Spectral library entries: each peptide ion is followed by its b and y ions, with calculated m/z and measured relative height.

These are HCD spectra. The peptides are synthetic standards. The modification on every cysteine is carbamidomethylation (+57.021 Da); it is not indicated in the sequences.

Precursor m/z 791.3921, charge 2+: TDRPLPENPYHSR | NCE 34
175.119	23	y1
217.082	6	b2
262.151	18	y2
373.183	55	b3
399.210	7	y3
462.233	4	b8(2+)
500.236	11	y8(2+)
583.320	8	b5
605.304	4	y10(2+)
659.326	19	y5
660.820	6	b11(2+)
683.355	100	y11(2+)
704.336	3	b12(2+)
773.369	29	y6
809.415	19	b7
902.411	3	y7
923.458	19	b8
999.464	53	y8
1020.511	2	b9
1112.548	5	y9
1183.574	21	b10
1209.601	89	y10
1320.633	5	b11
1407.665	5	b12

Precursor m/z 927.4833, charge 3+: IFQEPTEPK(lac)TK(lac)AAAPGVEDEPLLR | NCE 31
175.119	10	y1
249.674	1	y4(2+)
261.160	10	b2
288.203	2	y2
389.218	18	b3
401.287	1	y3
436.230	1	y7(2+)
485.764	1	y8(2+)
498.340	21	y4
514.275	1	y9(2+)
518.261	21	b4
562.801	50	y10(2+)
571.790	1	b9(2+)
598.320	6	y11(2+)
615.314	1	b5
627.382	25	y5
633.838	1	y12(2+)
669.357	1	y13(2+)
716.361	4	b6
722.372	1	b11(2+)
742.409	16	y6
757.891	1	b12(2+)
793.409	1	b13(2+)
819.938	1	y15(2+)
828.928	1	b14(2+)
845.404	22	b7
871.452	15	y7
942.457	1	b8
968.523	3	y17(2+)
970.520	6	y8
1027.542	13	y9
1124.595	100	y10
1132.094	1	y20(2+)
1142.573	3	b9
1195.632	13	y11
1196.616	10	y21(2+)
1243.620	5	b10
1260.645	5	y22(2+)
1266.669	11	y12
1337.706	7	y13
1443.737	1	b11
1514.774	1	b12
1537.822	1	y14
1585.811	1	b13
1638.870	1	y15
1656.848	1	b14

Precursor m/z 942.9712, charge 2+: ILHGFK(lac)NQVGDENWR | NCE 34
175.119	46	y1
364.234	57	b3
475.241	16	y3
568.324	11	b5
604.284	50	y4
768.440	12	b6
776.332	42	y6
829.887	72	y13(2+)
875.401	22	y7
1003.459	12	y8
1117.502	36	y9
1317.618	28	y10
1464.687	21	y11
1521.708	100	y12

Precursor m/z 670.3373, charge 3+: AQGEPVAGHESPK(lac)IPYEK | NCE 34
147.113	12	y1
200.103	38	b2
257.124	17	b3
276.155	13	y2
325.181	2	y5(2+)
386.167	4	b4
439.219	8	y3
473.766	2	y7(2+)
536.271	100	y4
649.356	10	y5
650.333	6	y10(2+)
678.843	4	y11(2+)
714.362	9	y12(2+)
737.370	1	b14(2+)
763.896	4	y13(2+)
812.422	37	y14(2+)
849.472	1	y6
876.944	2	y15(2+)
905.455	12	y16(2+)
946.524	16	y7
1033.556	13	y8
1162.599	9	y9
1299.658	3	y10
1356.679	8	y11
1427.717	7	y12

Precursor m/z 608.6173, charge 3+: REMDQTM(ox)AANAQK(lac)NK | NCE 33
147.113	17	y1
261.156	22	y2
286.151	4	b2
330.642	6	b5(2+)
330.687	3	y5(2+)
381.166	18	b6(2+)
417.191	15	b3
454.684	16	b7(2+)
461.272	47	y3
490.202	9	b8(2+)
532.218	62	b4
532.264	4	y9(2+)
589.330	25	y4
618.261	10	b11(2+)
660.277	65	b5
660.367	42	y5
761.325	54	b6
774.410	100	y6
845.448	53	y7
908.360	29	b7
916.485	61	y8
979.397	18	b8
1050.434	8	b9
1063.520	6	y9

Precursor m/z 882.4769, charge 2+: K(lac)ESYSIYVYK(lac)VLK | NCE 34
147.113	24	y1
260.197	27	y2
330.166	88	b2
359.265	24	y3
417.198	100	b3
559.381	41	y4
580.261	6	b4
667.293	3	b5
722.445	56	y5
780.377	2	b6
809.424	6	b12(2+)
821.513	28	y6
984.576	56	y7
1042.509	1	b8
1097.661	21	y8
1184.693	37	y9
1205.573	2	b9
1347.756	14	y10
1434.788	34	y11
1563.830	6	y12

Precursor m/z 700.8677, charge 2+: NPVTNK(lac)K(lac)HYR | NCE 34
175.119	12	y1
212.103	13	b2
311.171	20	b3
338.182	18	y2
412.219	5	b4
438.240	2	y5(2+)
475.241	18	y3
495.262	3	y6(2+)
526.262	1	b5
545.786	12	y7(2+)
595.320	7	y8(2+)
643.846	29	y9(2+)
675.357	20	y4
726.378	2	b6
875.473	15	y5
926.494	1	b7
989.516	33	y6
1063.553	2	b8
1090.564	100	y7
1189.632	20	y8
1226.616	1	b9
1286.685	1	y9

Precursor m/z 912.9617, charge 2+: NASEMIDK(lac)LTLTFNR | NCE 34
175.119	25	y1
186.087	53	b2
273.119	8	b3
289.162	9	y2
402.162	20	b4
436.230	24	y3
533.202	11	b5
537.278	55	y4
646.286	4	b6
650.362	29	y5
751.410	66	y6
761.313	3	b7
864.494	52	y7
961.430	4	b8
1064.610	55	y8
1179.637	100	y9
1292.721	55	y10
1423.761	38	y11
1552.804	13	y12
1639.836	16	y13

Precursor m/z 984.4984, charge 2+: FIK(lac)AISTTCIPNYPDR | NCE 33
175.119	33	y1
261.160	8	b2
387.199	41	y3
461.276	68	b3
532.313	45	b4
550.262	9	y4
645.397	8	b5
761.358	100	y6
874.442	9	y7